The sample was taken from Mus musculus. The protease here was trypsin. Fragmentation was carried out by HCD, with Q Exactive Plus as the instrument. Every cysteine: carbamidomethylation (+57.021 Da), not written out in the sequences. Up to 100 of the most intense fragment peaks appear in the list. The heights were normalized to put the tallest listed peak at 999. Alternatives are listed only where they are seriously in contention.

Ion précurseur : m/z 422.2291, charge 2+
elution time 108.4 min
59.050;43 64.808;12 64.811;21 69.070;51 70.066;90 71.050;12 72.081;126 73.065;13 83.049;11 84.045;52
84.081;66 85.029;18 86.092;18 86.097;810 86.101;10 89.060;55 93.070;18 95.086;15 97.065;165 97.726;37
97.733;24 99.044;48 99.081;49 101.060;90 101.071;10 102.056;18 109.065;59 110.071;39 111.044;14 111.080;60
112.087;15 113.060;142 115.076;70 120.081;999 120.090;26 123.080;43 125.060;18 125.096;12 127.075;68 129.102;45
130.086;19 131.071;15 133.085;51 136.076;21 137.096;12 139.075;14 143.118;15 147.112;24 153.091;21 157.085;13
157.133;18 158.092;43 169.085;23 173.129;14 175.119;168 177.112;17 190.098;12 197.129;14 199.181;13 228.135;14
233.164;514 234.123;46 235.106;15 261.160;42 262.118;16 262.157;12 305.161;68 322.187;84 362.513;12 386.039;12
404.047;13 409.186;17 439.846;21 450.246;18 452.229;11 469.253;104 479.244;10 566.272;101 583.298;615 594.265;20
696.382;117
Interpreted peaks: y1 (147.112), y6 (696.382), b2 (261.160), b5 (583.298), y1-H2O (129.102), y1-NH3 (130.086), b5-NH3 (566.272), a2 (233.164), imm(K-NH3) (84.081), imm(L/I) (86.097), imm(H) (110.071), imm(F) (120.081)
Potential peptides:
#1 FLANHNK, probability 0.45
#2 none of these, probability 0.55
Neutral mass: 842.444 Da